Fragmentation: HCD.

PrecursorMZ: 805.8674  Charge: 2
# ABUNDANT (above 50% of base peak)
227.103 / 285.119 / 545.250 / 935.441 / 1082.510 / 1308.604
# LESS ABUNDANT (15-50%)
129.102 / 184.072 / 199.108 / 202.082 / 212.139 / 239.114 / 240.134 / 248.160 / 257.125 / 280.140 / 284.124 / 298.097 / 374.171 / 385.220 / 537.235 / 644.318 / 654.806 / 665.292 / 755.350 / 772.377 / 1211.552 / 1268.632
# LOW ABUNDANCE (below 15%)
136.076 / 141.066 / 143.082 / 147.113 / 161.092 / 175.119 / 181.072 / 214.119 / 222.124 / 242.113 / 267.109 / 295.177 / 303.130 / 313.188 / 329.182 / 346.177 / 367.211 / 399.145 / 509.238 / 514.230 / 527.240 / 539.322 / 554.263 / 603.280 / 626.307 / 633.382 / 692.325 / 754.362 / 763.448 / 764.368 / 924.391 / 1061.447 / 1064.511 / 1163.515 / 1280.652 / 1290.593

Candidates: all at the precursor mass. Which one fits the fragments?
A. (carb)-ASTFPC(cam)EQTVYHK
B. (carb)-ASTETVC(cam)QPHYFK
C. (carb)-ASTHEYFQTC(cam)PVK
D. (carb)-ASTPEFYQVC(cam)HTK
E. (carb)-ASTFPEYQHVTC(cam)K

D. b and y ions matched: 5 for A, 5 for B, 5 for C, 13 for D and 8 for E.

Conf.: 0.99
Assignments:
  129.102 y1-H2O
  136.076 Y immonium
  147.113 y1
  184.072 b2-H2O
  199.108 int. TP
  202.082 b2
  227.103 int. PE
  239.114 int. HT
  248.160 y2
  285.119 b3-H2O
  298.097 int. C(cam)H
  303.130 b3
  367.211 y3-H2O
  374.171 int. PEF
  385.220 y3
  399.145 int. C(cam)HT
  527.240 y4-H2O
  537.235 int. PEFY
  545.250 y4
  626.307 y5-H2O
  644.318 y5
  654.806 y10^2
  665.292 int. PEFYQ
  754.362 y6-H2O
  755.350 y6-NH3
  772.377 y6
  935.441 y7
  1082.510 y8
  1211.552 y9
  1290.593 y10-H2O
  1308.604 y10